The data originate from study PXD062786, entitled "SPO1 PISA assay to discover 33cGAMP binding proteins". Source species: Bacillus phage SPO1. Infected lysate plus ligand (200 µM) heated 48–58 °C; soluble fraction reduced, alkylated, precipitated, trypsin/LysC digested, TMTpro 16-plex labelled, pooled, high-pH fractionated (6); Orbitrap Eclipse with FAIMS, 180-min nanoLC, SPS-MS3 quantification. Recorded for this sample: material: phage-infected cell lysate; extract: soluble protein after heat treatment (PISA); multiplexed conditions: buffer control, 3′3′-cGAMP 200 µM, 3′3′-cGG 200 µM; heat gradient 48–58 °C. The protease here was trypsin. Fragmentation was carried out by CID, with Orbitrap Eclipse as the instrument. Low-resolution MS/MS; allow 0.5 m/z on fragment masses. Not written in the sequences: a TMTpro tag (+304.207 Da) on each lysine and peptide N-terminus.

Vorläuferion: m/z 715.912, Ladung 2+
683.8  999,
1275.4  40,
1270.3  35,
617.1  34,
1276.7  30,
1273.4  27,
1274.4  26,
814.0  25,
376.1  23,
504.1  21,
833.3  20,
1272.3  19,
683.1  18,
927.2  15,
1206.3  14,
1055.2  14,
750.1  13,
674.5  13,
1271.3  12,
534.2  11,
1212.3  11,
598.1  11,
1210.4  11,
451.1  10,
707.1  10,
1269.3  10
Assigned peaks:
  451.1 y1 +K
  598.1 y2 +M[+15.9949]
  814.0 y4 +SE
  376.1 b1 +A
  504.1 b2 +Q
  617.1 b3 +I
  833.3 b5 +SE
Putative IDs:
* AQISEM[+15.9949]K - highly likely, 90%
Molecular formula: C49[13C]14H109N11[15N]4O19S; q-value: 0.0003; Measured neutral mass: 1429.809 Da